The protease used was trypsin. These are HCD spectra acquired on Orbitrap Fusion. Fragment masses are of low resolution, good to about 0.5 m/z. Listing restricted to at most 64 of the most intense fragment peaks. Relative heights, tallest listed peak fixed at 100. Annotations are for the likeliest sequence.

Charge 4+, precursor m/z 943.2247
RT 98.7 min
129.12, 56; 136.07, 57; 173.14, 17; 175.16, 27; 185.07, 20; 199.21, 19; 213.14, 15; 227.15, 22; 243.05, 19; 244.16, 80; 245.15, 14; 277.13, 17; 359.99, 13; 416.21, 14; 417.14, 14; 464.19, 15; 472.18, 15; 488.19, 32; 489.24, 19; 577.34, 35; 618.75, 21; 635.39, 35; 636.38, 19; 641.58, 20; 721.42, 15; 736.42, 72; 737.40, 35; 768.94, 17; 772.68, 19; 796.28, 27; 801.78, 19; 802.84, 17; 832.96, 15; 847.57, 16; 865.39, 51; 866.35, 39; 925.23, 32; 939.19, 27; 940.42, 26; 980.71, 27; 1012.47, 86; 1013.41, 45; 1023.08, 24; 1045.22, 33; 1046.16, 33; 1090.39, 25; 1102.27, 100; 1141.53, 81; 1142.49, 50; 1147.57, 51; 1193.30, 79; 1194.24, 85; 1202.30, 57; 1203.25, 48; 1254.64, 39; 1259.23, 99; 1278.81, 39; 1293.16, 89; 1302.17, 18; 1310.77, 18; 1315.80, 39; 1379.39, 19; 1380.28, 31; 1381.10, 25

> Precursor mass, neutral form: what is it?
Mass (neutral) 3768.870 Da, computed as (m/z − 1.00728) × 4.

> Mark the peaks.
{"y1+": 175.16, "y4+": 488.19, "y5+": 635.39, "y6+": 736.42, "y7+": 865.39, "y8+": 1012.47, "y9+": 1141.53, "y10+": 1254.64, "b5+": 577.34, "b11++": 618.75, "b14++": 832.96, "b17++": 980.71, "b18++": 1045.22, "b19++": 1102.27, "b20+++": 772.68, "b21++": 1202.30, "b21+++": 801.78, "b27+++": 1046.16, "imm(Y)": 136.07, "y5+ 13C": 636.38, "y6+ 13C": 737.40, "y8+ 13C": 1013.41, "y9+ 13C": 1142.49}

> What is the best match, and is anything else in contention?
KGDLYPSSLQFYQHPPTENISLIEFETFAIER
How sure: firm
Also possible: n/a

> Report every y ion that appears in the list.
y1, y4, y5, y6, y7, y8, y9 and y10.

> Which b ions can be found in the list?
b5, b11, b14, b17, b18, b19, b20, b21 and b27.

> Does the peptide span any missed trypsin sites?
1 in total, after K1.